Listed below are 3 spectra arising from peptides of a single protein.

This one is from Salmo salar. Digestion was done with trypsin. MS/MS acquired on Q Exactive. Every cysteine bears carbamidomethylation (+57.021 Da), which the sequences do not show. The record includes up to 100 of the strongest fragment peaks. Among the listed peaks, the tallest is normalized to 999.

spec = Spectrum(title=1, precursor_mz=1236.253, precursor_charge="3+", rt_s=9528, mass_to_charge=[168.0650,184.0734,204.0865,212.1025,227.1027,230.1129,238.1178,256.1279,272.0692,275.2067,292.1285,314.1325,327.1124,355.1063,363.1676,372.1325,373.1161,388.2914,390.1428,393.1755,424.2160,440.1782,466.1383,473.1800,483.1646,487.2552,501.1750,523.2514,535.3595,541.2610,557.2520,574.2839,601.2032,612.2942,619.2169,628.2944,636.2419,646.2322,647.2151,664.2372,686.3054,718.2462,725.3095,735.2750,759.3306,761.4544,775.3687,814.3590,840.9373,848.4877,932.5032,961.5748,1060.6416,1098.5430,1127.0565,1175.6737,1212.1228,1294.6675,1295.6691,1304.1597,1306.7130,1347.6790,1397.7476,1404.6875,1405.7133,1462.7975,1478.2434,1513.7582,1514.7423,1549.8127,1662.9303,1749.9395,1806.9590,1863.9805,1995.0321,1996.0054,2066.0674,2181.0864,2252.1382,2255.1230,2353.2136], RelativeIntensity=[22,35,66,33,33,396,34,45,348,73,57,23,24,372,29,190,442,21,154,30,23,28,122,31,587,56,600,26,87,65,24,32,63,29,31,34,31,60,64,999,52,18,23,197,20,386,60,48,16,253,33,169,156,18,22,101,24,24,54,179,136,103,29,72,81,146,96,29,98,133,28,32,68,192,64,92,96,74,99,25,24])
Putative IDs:
* CQTQYAFDSPSAVADAMGGSLSGVMDVLSPEFIKK	0.99
Peak identities:
* 664.24 = b5-NH3+
* 501.18 = b4-NH3+
* 373.12 = b3-NH3+
* 230.11 = internal QT
* 761.45 = y6+
* 272.07 = b2-NH3+
* 848.49 = y7+
* 735.28 = b6-NH3+
* 1863.98 = y18+
* 372.13 = b3-H2O+
* 961.57 = y8+
* 1060.64 = y9+
* 390.14 = b3+
* 1462.80 = y13+
* 1306.71 = y11+
* 1549.81 = y14+
* 1175.67 = y10+
* 2252.14 = y22+
* 1478.24 = y29++
* 2066.07 = y20+
* 535.36 = y4+
* 2181.09 = y21+
* 275.21 = y2+
* 1404.69 = y28++
* 1806.96 = y17+
* 541.26 = internal PSAVAD
* 1995.03 = y19+
* 292.13 = internal QY
* 487.26 = internal PEFI
* 256.13 = internal PSA
* 238.12 = internal PSA-H2O
* 227.10 = internal PE
* 212.10 = internal QT-H2O
* 932.50 = y18++
* 1749.94 = y16+
* 393.18 = internal TQY
* 1513.76 = y30++
* 363.17 = internal QYA
* 1662.93 = y15+
* 1294.67 = y26-H2O++
* 314.13 = internal SPE
* 388.29 = y3+

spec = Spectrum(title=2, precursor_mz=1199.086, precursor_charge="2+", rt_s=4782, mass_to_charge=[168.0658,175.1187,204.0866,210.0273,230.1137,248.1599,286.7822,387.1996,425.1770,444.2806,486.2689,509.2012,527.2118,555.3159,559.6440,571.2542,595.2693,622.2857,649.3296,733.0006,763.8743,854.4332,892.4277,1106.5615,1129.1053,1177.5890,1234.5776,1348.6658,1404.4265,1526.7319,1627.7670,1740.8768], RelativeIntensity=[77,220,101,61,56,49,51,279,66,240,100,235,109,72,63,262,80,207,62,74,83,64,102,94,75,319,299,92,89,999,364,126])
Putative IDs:
* QAENTLLTPHDATLNEYVPDR	0.99
Peak identities:
* 1526.73 = y13+
* 1627.77 = y14+
* 1177.59 = y10+
* 387.20 = y3+
* 175.12 = y1+
* 1740.88 = y15+
* 527.21 = b5-NH3+
* 892.43 = y7+
* 486.27 = y4+
* 1106.56 = y9+
* 763.87 = y13++
* 425.18 = b4-H2O+
* 854.43 = b8-NH3+
* 649.33 = y5+

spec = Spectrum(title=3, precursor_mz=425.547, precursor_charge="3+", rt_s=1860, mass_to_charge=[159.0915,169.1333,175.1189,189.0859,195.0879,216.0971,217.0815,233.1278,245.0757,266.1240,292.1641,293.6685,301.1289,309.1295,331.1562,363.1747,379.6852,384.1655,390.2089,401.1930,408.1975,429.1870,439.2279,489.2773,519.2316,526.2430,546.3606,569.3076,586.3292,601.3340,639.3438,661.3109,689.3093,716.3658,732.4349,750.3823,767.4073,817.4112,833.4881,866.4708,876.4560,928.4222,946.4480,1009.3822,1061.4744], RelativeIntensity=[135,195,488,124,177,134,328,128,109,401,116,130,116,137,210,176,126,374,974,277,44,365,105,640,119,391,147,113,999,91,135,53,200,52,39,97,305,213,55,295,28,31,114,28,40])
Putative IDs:
* AGHYPYPVSQR	0.99
Peak identities:
* 586.33 = y5+
* 390.21 = y3+
* 489.28 = y4+
* 175.12 = y1+
* 266.12 = b3+
* 526.24 = b5+
* 429.19 = b4+
* 401.19 = a4+
* 689.31 = b6+
* 195.09 = internal GH
* 216.10 = internal SQ
* 293.67 = y5++
* 301.13 = internal HY
* 569.31 = y5-NH3+
* 661.31 = a6+

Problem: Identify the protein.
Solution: C3/C5 convertase (si:ch1073-280e3.1, A0A1S3NRD5).

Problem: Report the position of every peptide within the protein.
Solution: AGHYPYPVSQR (88-98), CQTQYAFDSPSAVADAMGGSLSGVMDVLSPEFIKK (242-276), QAENTLLTPHDATLNEYVPDR (700-720).

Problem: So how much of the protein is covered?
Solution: 8% of the protein: 67 of 808 residues.